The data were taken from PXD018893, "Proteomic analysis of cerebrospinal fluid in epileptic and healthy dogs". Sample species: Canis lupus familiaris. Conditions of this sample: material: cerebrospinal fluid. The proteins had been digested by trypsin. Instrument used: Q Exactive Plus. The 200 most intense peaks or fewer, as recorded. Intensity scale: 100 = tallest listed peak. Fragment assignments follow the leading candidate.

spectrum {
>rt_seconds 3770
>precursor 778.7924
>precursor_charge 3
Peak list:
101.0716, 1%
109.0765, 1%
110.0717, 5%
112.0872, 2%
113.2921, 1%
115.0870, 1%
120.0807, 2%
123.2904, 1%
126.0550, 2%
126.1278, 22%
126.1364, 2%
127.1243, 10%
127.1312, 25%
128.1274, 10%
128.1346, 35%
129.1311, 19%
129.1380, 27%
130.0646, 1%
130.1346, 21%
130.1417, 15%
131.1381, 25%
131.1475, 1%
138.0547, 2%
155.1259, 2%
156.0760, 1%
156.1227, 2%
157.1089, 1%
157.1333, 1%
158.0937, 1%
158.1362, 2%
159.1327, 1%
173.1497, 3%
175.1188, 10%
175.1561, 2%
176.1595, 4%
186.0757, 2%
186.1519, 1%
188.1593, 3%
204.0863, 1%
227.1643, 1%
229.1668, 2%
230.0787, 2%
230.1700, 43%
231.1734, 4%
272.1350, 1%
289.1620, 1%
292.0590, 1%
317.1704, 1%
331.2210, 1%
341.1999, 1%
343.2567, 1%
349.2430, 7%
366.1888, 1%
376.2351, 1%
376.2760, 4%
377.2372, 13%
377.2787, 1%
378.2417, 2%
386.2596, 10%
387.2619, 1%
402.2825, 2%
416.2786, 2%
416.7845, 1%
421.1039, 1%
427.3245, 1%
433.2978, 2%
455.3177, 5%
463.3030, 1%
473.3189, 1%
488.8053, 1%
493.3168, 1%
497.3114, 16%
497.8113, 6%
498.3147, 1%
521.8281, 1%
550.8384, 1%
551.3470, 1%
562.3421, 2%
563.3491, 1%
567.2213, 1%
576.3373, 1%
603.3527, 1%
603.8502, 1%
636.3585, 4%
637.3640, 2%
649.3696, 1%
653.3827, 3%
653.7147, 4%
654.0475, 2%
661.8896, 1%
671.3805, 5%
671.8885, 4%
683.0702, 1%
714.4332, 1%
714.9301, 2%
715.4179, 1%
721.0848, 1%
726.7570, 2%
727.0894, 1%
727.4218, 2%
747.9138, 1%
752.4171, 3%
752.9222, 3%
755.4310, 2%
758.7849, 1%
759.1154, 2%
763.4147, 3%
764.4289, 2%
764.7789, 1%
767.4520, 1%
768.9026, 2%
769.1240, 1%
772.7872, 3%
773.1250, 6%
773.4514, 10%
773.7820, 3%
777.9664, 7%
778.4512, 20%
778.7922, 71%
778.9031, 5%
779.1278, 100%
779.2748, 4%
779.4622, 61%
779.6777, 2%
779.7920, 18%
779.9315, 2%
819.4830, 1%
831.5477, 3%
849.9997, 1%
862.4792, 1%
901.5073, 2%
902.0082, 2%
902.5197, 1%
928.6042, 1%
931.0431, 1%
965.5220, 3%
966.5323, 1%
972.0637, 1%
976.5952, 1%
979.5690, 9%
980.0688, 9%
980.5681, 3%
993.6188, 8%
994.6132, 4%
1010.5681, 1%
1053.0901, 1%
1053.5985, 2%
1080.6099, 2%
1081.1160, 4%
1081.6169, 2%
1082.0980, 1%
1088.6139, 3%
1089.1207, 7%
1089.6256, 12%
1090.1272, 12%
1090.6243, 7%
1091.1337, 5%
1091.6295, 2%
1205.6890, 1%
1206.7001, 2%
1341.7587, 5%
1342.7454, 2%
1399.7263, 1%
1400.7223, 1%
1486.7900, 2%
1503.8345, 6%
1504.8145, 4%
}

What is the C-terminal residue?
Arginine [R].

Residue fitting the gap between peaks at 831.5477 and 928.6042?
For a gap of 97.0565, the match is proline (P), with residue mass 97.0528.

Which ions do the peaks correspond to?
m/z 110.07: H immonium
m/z 112.09: R-NH3 immonium
m/z 120.08: F immonium
m/z 126.13: tag reporter
m/z 126.14: tag reporter
m/z 127.12: tag reporter
m/z 127.13: tag reporter
m/z 128.13: tag reporter
m/z 128.13: tag reporter
m/z 129.13: tag reporter
m/z 129.14: tag reporter
m/z 130.13: tag reporter
m/z 130.14: tag reporter
m/z 131.14: tag reporter
m/z 131.15: tag reporter
m/z 157.11: y1-H2O
m/z 158.09: y1-NH3
m/z 175.12: y1
m/z 230.17: cleaved tag
m/z 231.17: cleaved tag+i
m/z 272.14: y2-NH3
m/z 289.16: y2
m/z 349.24: a1
m/z 377.24: b1
m/z 378.24: b1+i
m/z 416.28: b3²⁺
m/z 416.78: b3²⁺+i
m/z 488.81: y6-NH3²⁺
m/z 493.32: b5²⁺
m/z 497.31: y6²⁺
m/z 497.81: y6²⁺+i
m/z 498.31: y6²⁺+2i
m/z 521.83: b6²⁺
m/z 603.35: y8²⁺
m/z 603.85: y8²⁺+i
m/z 636.36: y5
m/z 637.36: y5+i
m/z 653.38: y14³⁺
m/z 653.71: y14³⁺+i
m/z 654.05: y14³⁺+2i
m/z 671.38: b9²⁺
m/z 752.42: y12²⁺
m/z 752.92: y12²⁺+i
m/z 772.79: precursor-H2O³⁺
m/z 773.13: precursor-NH3³⁺
m/z 778.79: precursor³⁺
m/z 779.13: precursor³⁺+i
m/z 779.46: precursor³⁺+2i
m/z 779.79: precursor³⁺+3i
m/z 831.55: b3
m/z 850.00: b10²⁺
m/z 928.60: b4
m/z 931.04: y13²⁺
m/z 976.60: y6-NH3
m/z 979.57: y14²⁺
m/z 980.07: y14²⁺+i
m/z 980.57: y14²⁺+2i
m/z 993.62: y6
m/z 994.61: y6+i
m/z 1205.69: y8
m/z 1206.70: y8+i
m/z 1341.76: b9
m/z 1486.79: y12-NH3
m/z 1503.83: y12

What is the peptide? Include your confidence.
[TMT6plex]-FPK[TMT6plex]PGGSPDK[TMT6plex]PLHNR [near certain]